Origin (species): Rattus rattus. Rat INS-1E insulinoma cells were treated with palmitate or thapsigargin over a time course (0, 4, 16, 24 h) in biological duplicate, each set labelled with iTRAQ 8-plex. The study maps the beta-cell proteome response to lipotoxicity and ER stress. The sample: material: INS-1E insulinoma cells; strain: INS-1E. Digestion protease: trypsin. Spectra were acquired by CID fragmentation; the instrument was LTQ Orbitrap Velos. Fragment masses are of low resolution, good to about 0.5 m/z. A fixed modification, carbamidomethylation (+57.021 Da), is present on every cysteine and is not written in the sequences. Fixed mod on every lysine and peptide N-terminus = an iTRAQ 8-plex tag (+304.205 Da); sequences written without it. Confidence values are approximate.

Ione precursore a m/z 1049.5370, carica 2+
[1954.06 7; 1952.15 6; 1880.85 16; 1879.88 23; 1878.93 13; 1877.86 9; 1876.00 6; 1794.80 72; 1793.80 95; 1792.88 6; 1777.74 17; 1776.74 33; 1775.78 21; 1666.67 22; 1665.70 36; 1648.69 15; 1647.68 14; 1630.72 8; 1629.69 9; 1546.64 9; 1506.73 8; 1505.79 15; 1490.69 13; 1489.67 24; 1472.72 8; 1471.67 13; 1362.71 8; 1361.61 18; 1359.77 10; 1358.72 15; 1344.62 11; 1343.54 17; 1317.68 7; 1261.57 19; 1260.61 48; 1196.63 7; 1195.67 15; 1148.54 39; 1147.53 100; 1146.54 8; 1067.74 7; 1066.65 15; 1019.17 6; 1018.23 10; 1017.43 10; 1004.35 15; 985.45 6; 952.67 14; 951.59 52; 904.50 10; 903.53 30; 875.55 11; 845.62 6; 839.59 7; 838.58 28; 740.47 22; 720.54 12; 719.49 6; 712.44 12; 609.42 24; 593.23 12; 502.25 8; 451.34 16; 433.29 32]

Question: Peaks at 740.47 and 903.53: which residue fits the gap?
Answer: Measured gap 163.06 versus residue mass 163.06: a match to tyrosine (Y).

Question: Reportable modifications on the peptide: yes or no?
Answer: No, none to report.

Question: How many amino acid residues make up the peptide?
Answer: The peptide has 12 residues.

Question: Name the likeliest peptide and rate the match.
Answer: QCFYEDITQGTK
Probability: 0.99

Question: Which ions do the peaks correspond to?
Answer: y1 451.34, y3 609.42, y5 838.58, y6 951.59, y7 1066.65, y8 1195.67, y9 1358.72, y10 1505.79, y11 1665.70, b1 433.29, b2 593.23, b3 740.47, b4 903.53, b6 1147.53, b7 1260.61, b8 1361.61, b9 1489.67, b10 1546.64, y4-H2O 719.49, b9-H2O 1471.67, b11-H2O 1629.69, a3 712.44, a4 875.55, y5 iso1 839.59, b4 iso1 904.50, y6 iso1 952.67, y7 iso1 1067.74, b6 iso1 1148.54, y8 iso1 1196.63, b7 iso1 1261.57, y9 iso1 1359.77, b8 iso1 1362.71, b9 iso1 1490.69, y10 iso1 1506.73, y11 iso1 1666.67

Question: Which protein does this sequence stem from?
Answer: Transmembrane emp24 domain-containing protein 7 (Tmed7, D3ZTX0, Rattus norvegicus), residues 49 to 60; number of other genes with the same peptide: 1.

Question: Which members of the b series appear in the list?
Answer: b1, b2, b3, b4, b6, b7, b8, b9 and b10.

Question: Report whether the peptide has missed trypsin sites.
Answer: No, none.